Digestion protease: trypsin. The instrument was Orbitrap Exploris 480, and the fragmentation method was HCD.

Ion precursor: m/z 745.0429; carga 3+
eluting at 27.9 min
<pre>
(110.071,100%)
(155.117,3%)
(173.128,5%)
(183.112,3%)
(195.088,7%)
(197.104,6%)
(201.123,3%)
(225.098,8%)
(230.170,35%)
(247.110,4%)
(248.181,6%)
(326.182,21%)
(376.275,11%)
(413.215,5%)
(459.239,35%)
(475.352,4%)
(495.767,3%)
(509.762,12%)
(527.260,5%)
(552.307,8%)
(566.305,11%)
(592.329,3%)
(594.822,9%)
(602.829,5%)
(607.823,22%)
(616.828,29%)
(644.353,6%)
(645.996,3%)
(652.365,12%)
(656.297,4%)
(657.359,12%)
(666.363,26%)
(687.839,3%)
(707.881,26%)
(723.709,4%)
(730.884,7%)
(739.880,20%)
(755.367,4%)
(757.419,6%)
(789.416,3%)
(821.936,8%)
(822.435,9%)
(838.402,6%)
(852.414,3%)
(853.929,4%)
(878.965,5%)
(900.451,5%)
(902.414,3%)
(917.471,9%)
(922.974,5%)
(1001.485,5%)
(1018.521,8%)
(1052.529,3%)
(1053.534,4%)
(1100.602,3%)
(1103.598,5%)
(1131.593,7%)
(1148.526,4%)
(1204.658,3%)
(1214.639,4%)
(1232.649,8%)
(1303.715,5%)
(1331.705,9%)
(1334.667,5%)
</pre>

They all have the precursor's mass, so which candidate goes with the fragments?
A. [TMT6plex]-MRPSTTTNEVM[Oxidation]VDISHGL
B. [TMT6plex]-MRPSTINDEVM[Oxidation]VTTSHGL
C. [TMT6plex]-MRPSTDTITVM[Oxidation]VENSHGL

C, peptide [TMT6plex]-MRPSTDTITVM[Oxidation]VENSHGL. A count of matched b and y ions gives 2 for A, 2 for B and 17 for C.

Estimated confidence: very high
Peak annotations: 326.182: y3; 413.215: y4; 527.260: y5; 656.297: y6; 755.367: y7; 917.471: b6; 459.239: b6(2+); 1018.521: b7; 509.762: b7(2+); 1131.593: b8; 566.305: b8(2+); 1232.649: b9; 616.828: b9(2+); 666.363: b10(2+); 739.880: b11(2+); 789.416: b12(2+); 853.929: b13(2+); 838.402: y8-CH4SO; 900.451: b6-NH3; 1214.639: b9-H2O; 607.823: b9-H2O(2+); 657.359: b10-H2O(2+); 1204.658: a9; 723.709: prec-CH4SO(3+); 173.128: internal TV-CO; 183.112: internal TV-H2O; 195.088: internal HG; 197.104: internal SH-CO; 201.123: internal TV; 225.098: internal SH; 247.110: internal VM[Oxidation]; 110.071: immonium H; 230.170: cleaved tag